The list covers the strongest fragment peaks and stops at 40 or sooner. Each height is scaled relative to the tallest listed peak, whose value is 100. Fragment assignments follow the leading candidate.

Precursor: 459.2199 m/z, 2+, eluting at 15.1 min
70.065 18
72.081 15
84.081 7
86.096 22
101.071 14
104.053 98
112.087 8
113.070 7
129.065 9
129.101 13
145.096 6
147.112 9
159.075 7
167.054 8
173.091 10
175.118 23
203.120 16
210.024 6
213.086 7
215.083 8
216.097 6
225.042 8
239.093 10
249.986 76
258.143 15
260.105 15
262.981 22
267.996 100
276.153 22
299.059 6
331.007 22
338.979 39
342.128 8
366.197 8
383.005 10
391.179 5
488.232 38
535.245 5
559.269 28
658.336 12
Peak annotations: y1 at 147.112, y2 at 276.153, y3 at 391.179, y4 at 488.232, y5 at 559.269, y6 at 658.336, b2 at 129.065, b3 at 260.105, y1-H2O at 129.101, y2-H2O at 258.143, a2 at 101.071, internal PDE at 342.128, Imm-P at 70.065, Imm-V at 72.081, Imm-K-NH3 at 84.081, Imm-M at 104.053
Likeliest peptide: AGMVAPDEK
Match confidence: very high, 99%
Formula: C38H64N10O14S | Precursor mass error: -7.8 ppm | Bonds covered: 7 of 8 | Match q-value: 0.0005 | Protein: 3-isopropylmalate dehydratase large subunit (leuC, A0A0K2GK01) | Location: 231-239 | Species: Nitrospira moscoviensis | Measured neutral mass: 916.425 Da | Order not fixed by the main ion series: A1-G2

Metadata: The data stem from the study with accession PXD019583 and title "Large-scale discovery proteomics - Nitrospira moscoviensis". Species sampled: Nitrospira moscoviensis. Experimental condition: run type: fraction series; strain: M-1; genome: NZ_CP011801.1; material: cells; medium: NOB mineral salts medium with nitrite; setting: membrane bioreactor, steady state; extract: soluble protein fraction, high pH reversed-phase fractionated; fraction: high pH fraction 1. The proteins underwent trypsin digestion. Spectrometer: Q Exactive.